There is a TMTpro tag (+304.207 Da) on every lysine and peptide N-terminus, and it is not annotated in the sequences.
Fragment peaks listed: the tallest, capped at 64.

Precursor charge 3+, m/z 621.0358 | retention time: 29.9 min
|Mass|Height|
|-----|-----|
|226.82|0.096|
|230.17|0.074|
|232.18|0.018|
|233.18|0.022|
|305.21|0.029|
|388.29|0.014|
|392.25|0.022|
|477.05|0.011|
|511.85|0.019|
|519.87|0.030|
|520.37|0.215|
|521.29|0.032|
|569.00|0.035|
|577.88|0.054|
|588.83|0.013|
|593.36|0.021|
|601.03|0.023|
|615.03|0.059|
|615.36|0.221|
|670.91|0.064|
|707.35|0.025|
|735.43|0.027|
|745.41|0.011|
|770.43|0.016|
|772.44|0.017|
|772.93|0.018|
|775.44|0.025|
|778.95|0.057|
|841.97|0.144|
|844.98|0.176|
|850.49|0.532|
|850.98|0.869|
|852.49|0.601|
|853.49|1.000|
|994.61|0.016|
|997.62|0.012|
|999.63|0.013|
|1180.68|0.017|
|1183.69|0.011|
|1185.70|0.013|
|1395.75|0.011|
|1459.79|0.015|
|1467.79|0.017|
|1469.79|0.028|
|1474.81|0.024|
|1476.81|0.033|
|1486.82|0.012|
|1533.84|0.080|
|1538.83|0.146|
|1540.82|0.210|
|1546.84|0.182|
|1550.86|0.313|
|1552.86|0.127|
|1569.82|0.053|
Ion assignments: whole tag = 305.21, b1 = 392.25, y3-17^2+ = 511.85, y3^2+ = 520.37, b2 = 521.29, y4^2+ = 577.88, precursor-18^3+ = 615.03, precursor-17^3+ = 615.36, y6^2+ = 670.91, b4 = 707.35, y7^2+ = 735.43
Ranked matches:
1. SEGEDKKR - 0.90
Calculated mass: 1860.0887 Da | Error: -1.7 ppm | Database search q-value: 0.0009 | Observed mass: 1860.086 Da

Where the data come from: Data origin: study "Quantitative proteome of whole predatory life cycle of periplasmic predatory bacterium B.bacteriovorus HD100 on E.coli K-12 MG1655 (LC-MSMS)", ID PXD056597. Sampled organism(s): Bdellovibrio bacteriovorus HD100. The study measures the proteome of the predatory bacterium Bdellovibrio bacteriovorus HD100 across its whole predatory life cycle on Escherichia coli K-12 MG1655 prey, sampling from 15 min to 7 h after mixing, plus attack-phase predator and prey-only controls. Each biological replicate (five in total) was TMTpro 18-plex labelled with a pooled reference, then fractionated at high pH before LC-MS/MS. Conditions of this sample: strain: HD100 and K-12 MG1655; material: cell pellet; genotype: wild type; medium: Ca/HEPES buffer. Protein cleavage by trypsin. Source instrument: Orbitrap Fusion Lumos.